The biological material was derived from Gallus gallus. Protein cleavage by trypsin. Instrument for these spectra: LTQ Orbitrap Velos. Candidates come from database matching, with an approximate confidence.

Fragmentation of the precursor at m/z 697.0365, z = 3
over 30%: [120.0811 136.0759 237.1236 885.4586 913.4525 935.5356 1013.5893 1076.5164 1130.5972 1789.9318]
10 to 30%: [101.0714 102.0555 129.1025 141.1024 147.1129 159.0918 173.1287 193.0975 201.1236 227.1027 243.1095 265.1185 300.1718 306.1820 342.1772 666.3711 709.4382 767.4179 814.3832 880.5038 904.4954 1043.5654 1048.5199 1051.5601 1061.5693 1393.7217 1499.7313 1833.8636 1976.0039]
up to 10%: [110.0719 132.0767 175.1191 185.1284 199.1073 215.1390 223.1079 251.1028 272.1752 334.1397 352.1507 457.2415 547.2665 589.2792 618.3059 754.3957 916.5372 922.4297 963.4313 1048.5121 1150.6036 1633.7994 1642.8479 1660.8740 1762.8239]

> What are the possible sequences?
- IWEDRNVYPEETILALK	99%

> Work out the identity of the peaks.
147.1129 (y1) | 916.5372 (y8) | 1013.5893 (y9) | 1789.9318 (y15) | 1976.0039 (y16) | 300.1718 (b2) | 814.3832 (b6) | 913.4525 (b7) | 1076.5164 (b8) | 129.1025 (y1-H2O) | 272.1752 (a2) | 885.4586 (a7) | 1048.5199 (a8) | 102.0555 (imm(E)) | 136.0759 (imm(Y)) | 159.0918 (imm(W))

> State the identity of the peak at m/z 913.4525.
The signal at m/z 913.4525 is annotated b7: the first 7 residues (IWEDRNV), charge 1+.

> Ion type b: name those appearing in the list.
b2, b6, b7 and b8.